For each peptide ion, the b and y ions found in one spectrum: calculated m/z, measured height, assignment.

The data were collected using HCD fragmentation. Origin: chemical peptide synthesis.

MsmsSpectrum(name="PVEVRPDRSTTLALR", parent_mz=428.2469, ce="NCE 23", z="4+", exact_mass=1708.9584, x=[175.119, 197.128, 236.666, 288.203, 291.174, 317.179, 326.171, 346.189, 359.240, 377.216, 397.214, 413.554, 429.249, 451.249, 459.280, 462.272, 472.324, 474.928, 475.264, 505.286, 512.623, 538.309, 565.320, 573.372, 619.828, 676.370, 711.889], relInt=[24, 70, 4, 9, 26, 4, 41, 6, 32, 6, 7, 7, 13, 7, 25, 274, 16, 12, 14, 839, 5, 999, 43, 4, 4, 4, 15], ion=["y_1", "b_2", "y_4++", "y_2", "b_5++", "b_8+++", "b_3", "b_9+++", "y_3", "y_10+++", "b_7++", "b_11+++", "y_11+++", "b_12+++", "y_8++", "y_12+++", "y_4", "b_13+++", "b_8++", "y_13+++", "b_14+++", "y_14+++", "y_10++", "y_5", "b_11++", "b_12++", "b_13++"])

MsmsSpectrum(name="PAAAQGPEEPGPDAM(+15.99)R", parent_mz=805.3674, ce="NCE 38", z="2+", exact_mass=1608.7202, x=[169.097, 175.119, 240.134, 311.171, 393.191, 439.230, 605.271, 759.345, 888.388, 1114.483, 1171.505], relInt=[702, 220, 999, 416, 125, 102, 60, 396, 64, 64, 135], ion=["b_2", "y_1", "b_3", "b_4", "y_3", "b_5", "y_5", "y_7", "y_8", "y_10", "y_11"])

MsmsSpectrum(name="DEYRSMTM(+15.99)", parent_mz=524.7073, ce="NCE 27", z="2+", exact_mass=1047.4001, x=[166.053, 245.077, 267.101, 398.141, 402.673, 408.140, 442.184, 485.173, 564.241, 641.275, 651.273, 782.314, 804.338, 883.361, 933.380], relInt=[999, 353, 639, 22, 23, 10, 19, 38, 133, 238, 88, 493, 727, 500, 8], ion=["y_1", "b_2", "y_2", "y_3", "y_6++", "b_3", "b_7++", "y_4", "b_4", "y_5", "b_5", "b_6", "y_6", "b_7", "y_7"])

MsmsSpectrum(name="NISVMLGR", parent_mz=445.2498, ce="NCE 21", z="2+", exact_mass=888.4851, x=[175.119, 228.134, 232.140, 315.166, 331.686, 345.224, 388.228, 414.235, 476.265, 575.333, 662.365], relInt=[10, 280, 24, 28, 4, 32, 17, 7, 112, 118, 999], ion=["y_1", "b_2", "y_2", "b_3", "y_6++", "y_3", "y_7++", "b_4", "y_4", "y_5", "y_6"])

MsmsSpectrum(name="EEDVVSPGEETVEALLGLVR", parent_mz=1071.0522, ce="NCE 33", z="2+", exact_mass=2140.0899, x=[175.119, 259.092, 274.187, 374.119, 387.271, 444.293, 473.188, 557.377, 572.256, 659.288, 670.461, 741.498, 741.912, 785.428, 813.362, 870.541, 942.405, 969.609, 1070.657, 1199.699, 1328.742, 1385.763, 1482.816, 1569.848, 1668.917], relInt=[107, 83, 55, 473, 26, 213, 333, 138, 85, 54, 98, 195, 203, 81, 35, 235, 8, 127, 249, 195, 54, 188, 999, 508, 123], ion=["y_1", "b_2", "y_2", "b_3", "y_3", "y_4", "b_4", "y_5", "b_5", "b_6", "y_6", "y_7", "y_14++", "y_15++", "b_8", "y_8", "b_9", "y_9", "y_10", "y_11", "y_12", "y_13", "y_14", "y_15", "y_16"])

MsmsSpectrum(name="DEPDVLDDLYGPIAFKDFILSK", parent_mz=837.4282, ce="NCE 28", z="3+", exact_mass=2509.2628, x=[147.113, 234.145, 342.130, 347.229, 457.157, 556.225, 639.876, 668.387, 749.919, 863.974, 899.363, 921.488, 978.030, 997.572, 1012.447, 1027.564, 1068.609, 1085.078, 1335.767], relInt=[207, 354, 325, 156, 599, 511, 331, 505, 216, 193, 261, 673, 999, 136, 184, 291, 156, 453, 360], ion=["y_1", "y_2", "b_3", "y_3", "b_4", "b_5", "y_11++", "y_12++", "y_13++", "y_15++", "b_8", "y_16++", "y_17++", "y_8", "b_9", "y_18++", "y_9", "y_19++", "y_12"])

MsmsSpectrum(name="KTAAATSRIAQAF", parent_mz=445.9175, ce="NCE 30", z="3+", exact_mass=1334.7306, x=[166.086, 230.150, 237.123, 301.187, 372.224, 394.225, 443.261, 450.767, 486.285, 544.309, 550.315, 585.833, 604.325, 787.442, 792.436, 900.526, 1099.622], relInt=[999, 58, 198, 28, 57, 96, 70, 67, 315, 9, 595, 211, 23, 7, 12, 9, 14], ion=["y_1", "b_2", "y_2", "b_3", "b_4", "b_8++", "b_5", "b_9++", "b_10++", "b_6", "b_11++", "b_12++", "y_12++", "b_8", "y_7", "b_9", "b_11"])